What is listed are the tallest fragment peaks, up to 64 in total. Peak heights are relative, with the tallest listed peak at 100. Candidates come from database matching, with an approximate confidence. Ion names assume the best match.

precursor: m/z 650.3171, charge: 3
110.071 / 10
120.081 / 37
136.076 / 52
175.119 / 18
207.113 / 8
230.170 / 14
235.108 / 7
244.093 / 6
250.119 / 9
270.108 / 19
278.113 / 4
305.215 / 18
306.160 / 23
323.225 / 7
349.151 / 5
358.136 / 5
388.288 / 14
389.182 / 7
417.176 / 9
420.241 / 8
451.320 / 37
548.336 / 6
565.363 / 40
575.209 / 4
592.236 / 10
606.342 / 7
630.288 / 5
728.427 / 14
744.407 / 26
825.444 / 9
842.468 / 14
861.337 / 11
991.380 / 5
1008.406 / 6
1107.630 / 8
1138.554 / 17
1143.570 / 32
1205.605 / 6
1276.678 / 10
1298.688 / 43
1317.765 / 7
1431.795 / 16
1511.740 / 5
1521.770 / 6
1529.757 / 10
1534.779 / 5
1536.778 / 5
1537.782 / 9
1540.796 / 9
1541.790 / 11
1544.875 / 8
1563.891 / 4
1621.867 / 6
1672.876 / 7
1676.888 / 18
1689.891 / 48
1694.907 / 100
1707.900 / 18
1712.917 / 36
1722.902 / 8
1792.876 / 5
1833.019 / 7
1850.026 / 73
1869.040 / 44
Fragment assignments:
* 120.081 = immonium F
* 136.076 = immonium Y
* 207.113 = a2+
* 235.108 = b2+
* 270.108 = internal PGD
* 305.215 = cleaved tag
* 349.151 = b3+
* 358.136 = internal NEN
* 417.176 = internal PGDF
* 451.320 = y1+
* 548.336 = y2-NH3+
* 565.363 = y2+
* 575.209 = b5-NH3+
* 592.236 = b5+
* 630.288 = internal PGDFVN
* 728.427 = y3+
* 825.444 = y4-NH3+
* 842.468 = y4+
* 861.337 = b8+
* 991.380 = b9-NH3+
* 1008.406 = b9+
Interpretation: YANENPGDFVNYNK[+304.2071]
Certainty: very high
PTMs: a TMTpro tag on K14
Elemental formula: C81[13C]7H126N20[15N]2O28
Calculated mass: 1947.9287 Da
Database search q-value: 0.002
Protein: Phosphoinositide phospholipase C (Plcl2, F1M324)
Taxon: Rattus norvegicus
Order not fixed by the main ion series: Y1-A2, E4-N5, P6-D8

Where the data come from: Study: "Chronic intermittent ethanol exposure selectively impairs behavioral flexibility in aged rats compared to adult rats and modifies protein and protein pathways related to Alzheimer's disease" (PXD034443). The sample was prepared from Rattus norvegicus. The peptides come from proteins digested with trypsin. Instrument: Q Exactive HF.